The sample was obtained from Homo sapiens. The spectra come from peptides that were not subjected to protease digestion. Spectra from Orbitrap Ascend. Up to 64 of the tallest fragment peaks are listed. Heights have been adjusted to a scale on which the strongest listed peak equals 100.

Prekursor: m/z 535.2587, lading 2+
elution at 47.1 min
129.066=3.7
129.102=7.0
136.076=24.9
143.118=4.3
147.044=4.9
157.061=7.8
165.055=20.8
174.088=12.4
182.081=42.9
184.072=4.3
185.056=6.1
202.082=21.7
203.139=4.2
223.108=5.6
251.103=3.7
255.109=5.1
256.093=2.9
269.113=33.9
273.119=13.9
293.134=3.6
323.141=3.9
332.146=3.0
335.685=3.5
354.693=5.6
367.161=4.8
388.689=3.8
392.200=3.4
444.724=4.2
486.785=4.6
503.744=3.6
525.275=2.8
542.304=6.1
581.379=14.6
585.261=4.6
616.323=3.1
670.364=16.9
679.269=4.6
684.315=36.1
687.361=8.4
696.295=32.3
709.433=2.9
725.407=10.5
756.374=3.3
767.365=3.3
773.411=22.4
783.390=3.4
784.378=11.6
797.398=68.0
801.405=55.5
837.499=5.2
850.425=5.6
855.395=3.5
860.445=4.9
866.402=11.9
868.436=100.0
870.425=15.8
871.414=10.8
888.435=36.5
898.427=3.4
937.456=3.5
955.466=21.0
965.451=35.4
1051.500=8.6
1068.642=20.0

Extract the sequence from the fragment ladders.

Precursor at m/z 535.2587 and 2+, hence neutral mass 1068.503 Da.

The y series is read from the C-terminus and starts from water plus a proton (19.018):
y1 182.081: +163.063 = Y
y2 269.113: +87.032 = S
y 684.315: +415.202 = an unread stretch
y 797.398: +113.083 = L/I
y 868.436: +71.038 = A
y 955.466: +87.030 = S
Interval from the last y ion to the full peptide (MH+): 114.04 = N

Beginning at a proton (1.007), read the b ions from the N-terminus:
b2 202.082: +201.075 = a mass that would fit N + S
b3 273.119: +71.037 = A
b5 542.304: +269.185 = a mass that would fit L/I + R
b6 670.364: +128.060 = Q
b7 801.405: +131.041 = M
b8 888.435: +87.030 = S
MH+ minus water minus the last b ion: 163.06 = Y

Joining the ladders at b 542.304 and y 684.315: 156.10 = R

Peptide: NSALRQMSY | calculated mass: 1068.502 Da. The steps do not tell L from I, so the letters chosen there are not shown by the ladders.

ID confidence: secure, 99%
What each peak is: {"136.076": "imm Y", "174.088": "a(2)", "182.081": "y(1)", "184.072": "b(2)-H2O", "185.056": "b(2)-NH3", "202.082": "b(2)", "251.103": "y(2)-H2O", "255.109": "b(3)-H2O", "256.093": "b(3)-NH3", "269.113": "y(2)", "273.119": "b(3)", "335.685": "b(6)^2+", "392.200": "b(7)-H2O^2+", "444.724": "b(8)^2+", "525.275": "b(5)-NH3", "542.304": "b(5)", "670.364": "b(6)", "684.315": "y(5)", "773.411": "a(7)", "783.390": "b(7)-H2O", "784.378": "b(7)-NH3", "797.398": "y(6)", "801.405": "b(7)", "850.425": "y(7)-H2O", "860.445": "a(8)", "868.436": "y(7)", "870.425": "b(8)-H2O", "871.414": "b(8)-NH3", "888.435": "b(8)", "937.456": "y(8)-H2O", "955.466": "y(8)"}